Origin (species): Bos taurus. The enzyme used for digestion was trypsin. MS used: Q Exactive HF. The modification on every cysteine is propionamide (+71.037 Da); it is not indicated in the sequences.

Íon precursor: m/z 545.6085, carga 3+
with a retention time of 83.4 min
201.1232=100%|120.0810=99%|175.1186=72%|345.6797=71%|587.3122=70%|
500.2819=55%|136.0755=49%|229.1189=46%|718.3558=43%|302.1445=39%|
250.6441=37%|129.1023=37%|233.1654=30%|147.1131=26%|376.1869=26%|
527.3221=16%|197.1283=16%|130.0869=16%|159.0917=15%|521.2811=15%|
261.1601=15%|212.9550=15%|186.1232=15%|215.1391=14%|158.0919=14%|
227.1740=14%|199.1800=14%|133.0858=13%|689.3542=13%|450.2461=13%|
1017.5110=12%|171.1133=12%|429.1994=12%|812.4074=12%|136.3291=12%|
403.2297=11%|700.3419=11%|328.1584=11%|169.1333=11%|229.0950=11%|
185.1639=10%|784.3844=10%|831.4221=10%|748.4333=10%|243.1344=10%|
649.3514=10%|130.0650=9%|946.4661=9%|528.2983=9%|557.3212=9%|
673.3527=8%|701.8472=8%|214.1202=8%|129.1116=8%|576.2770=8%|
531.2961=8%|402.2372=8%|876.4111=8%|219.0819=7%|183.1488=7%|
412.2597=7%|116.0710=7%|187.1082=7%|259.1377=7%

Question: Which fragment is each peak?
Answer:
immonium F: 120.08
y1-NH3: 158.09
y1: 175.12
a2: 201.12
internal IE-CO: 215.14
internal MS: 219.08
b2: 229.12
internal LF-CO: 233.17
internal IE: 243.13
y4++: 250.64
internal LF: 261.16
b3: 376.19
y3: 403.23
internal IEAD: 429.20
y4: 500.28
y5: 587.31
b6: 689.35
y6-H2O: 700.34
y6: 718.36
y8: 946.47
y9: 1017.51

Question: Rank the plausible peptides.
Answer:
#1 DLFIEADLMSPLDR	0.99

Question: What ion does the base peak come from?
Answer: The peak at m/z 201.1232 is assigned to a2, which represents the first 2 residues (DL), charge 1+, minus CO.

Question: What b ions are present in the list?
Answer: b2, b3 and b6.

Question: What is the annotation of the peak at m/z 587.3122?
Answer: m/z 587.3122, ion y5, the last 5 residues (SPLDR), charge 1+.

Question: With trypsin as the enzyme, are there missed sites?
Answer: No, none.